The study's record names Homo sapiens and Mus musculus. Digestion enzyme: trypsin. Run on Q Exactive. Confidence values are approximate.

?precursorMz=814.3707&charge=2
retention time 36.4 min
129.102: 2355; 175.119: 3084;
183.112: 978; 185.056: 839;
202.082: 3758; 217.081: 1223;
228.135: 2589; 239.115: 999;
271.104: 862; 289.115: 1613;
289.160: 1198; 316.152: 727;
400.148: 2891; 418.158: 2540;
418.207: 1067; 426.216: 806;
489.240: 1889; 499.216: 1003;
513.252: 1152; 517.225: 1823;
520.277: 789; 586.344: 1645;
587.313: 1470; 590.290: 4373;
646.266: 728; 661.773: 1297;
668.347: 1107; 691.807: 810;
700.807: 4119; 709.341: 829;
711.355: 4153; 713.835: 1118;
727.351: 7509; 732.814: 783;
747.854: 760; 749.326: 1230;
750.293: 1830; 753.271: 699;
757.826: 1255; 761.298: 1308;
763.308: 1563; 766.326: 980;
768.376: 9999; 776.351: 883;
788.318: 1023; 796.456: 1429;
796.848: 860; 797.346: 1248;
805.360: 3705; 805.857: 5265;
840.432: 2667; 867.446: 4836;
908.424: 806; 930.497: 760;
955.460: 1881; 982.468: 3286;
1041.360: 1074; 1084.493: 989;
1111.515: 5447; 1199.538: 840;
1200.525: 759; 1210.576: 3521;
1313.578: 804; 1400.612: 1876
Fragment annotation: 768.376 -> y7 | 1111.515 -> y10 | 805.857 -> prec-NH3^2 | 867.446 -> y8 | 711.355 -> y6 | 202.082 -> b2 | 805.360 -> prec-H2O^2 | 1210.576 -> y11 | 982.468 -> y9 | 175.119 -> y1 | 400.148 -> b4-H2O | 418.158 -> b4 | 517.225 -> b5 | 289.115 -> b3 | 761.298 -> b7 | 661.773 -> b13-NH3^2 | 217.081 -> int(SE) | 289.160 -> y2 | 513.252 -> y4 | 713.835 -> y13^2 | 499.216 -> b5-H2O | 271.104 -> b3-H2O | 185.056 -> b2-NH3 | 426.216 -> y3 | 646.266 -> b6 | 316.152 -> int(SEV)
Leading candidate: SNSEVEDVGPTSHNR (prob. 99%)
Mods: none
Precursor mass error: +2.1 ppm
Cleavages seen: 12 of 14
Residues whose order the peaks leave open: S1-N2, P10-T11